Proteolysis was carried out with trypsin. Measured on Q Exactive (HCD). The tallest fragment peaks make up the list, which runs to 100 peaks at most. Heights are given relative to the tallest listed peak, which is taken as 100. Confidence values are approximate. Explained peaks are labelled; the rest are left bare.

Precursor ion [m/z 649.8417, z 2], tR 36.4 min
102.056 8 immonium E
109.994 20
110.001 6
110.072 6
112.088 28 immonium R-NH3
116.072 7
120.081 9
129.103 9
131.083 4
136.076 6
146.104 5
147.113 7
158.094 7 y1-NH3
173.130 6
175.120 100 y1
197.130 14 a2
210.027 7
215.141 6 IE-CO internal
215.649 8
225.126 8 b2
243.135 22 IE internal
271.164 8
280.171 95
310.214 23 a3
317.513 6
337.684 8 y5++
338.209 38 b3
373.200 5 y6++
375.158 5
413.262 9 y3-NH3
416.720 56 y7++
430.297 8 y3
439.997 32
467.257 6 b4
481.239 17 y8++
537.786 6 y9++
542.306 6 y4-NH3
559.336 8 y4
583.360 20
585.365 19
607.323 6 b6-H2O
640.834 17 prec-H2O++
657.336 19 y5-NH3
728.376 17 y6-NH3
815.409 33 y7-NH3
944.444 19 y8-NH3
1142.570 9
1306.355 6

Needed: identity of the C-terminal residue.
The residue is arginine (R).

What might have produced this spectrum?
(-17.03)-QLIESADEVRR (prob. 99%)

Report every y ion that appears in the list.
y1, y3, y4, y5, y6, y7, y8 and y9.

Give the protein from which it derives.
Transcription initiation factor TFIID subunit 1 (TAF1, P21675), residues 1349 to 1359.